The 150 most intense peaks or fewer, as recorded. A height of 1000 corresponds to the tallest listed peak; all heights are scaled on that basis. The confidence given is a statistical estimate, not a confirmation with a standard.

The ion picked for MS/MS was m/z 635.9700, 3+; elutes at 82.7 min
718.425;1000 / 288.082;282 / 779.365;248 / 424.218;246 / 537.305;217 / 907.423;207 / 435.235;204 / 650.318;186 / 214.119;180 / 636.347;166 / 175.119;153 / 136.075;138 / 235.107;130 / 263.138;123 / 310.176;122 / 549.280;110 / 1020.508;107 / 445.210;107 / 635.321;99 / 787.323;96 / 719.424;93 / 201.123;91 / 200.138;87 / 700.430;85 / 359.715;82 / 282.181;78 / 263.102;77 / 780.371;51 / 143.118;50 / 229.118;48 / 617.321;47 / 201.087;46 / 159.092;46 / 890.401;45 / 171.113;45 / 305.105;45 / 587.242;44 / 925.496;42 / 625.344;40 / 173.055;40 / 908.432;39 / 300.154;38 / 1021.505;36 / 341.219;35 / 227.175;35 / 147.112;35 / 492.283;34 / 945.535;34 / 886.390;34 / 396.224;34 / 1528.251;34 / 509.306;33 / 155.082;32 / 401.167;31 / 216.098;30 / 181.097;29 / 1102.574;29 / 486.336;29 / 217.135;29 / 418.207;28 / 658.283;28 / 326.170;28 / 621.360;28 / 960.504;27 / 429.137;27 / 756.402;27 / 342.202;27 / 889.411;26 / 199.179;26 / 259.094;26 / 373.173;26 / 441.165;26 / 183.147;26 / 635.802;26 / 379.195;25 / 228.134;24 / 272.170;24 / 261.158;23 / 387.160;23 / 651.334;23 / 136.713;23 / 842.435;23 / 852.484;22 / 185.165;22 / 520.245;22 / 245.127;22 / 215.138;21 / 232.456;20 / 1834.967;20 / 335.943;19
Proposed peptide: DGDLWAEVLQETNPYR (prob. 0.99)
Molecular formula: C84H124N22O29
Monoisotopic mass: 1904.8905 Da
Mass error: -1.2 ppm
Explained intensity: 36%
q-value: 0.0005
Taxon: Psylliodes chrysocephalus
Explained peaks: 175.119 y1+; 435.235 y3+; 549.280 y4+; 650.318 y5+; 779.365 y6+; 907.423 y7+; 1020.508 y8+; 173.055 b2+; 288.082 b3+; 401.167 b4+; 587.242 b5+; 658.283 b6+; 787.323 b7+; 886.390 b8+; 418.207 y3-NH3+; 889.411 y7-H2O+; 890.401 y7-NH3+; 445.210 y7-H2O++; 651.334 y11-H2O++; 373.173 a4+; 300.154 AEV internal; 341.219 VLQ internal; 342.202 EVL internal; 136.075 imm Y; 159.092 imm W; 780.371 y6+ isotope; 908.432 y7+ isotope; 1021.505 y8+ isotope

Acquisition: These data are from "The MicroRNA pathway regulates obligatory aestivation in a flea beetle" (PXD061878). organism=Psylliodes chrysocephalus. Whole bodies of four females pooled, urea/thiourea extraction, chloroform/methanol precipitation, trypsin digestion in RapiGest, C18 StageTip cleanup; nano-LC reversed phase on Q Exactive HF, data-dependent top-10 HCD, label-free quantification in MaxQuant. The protease used was trypsin. Ion dissociation was performed by HCD.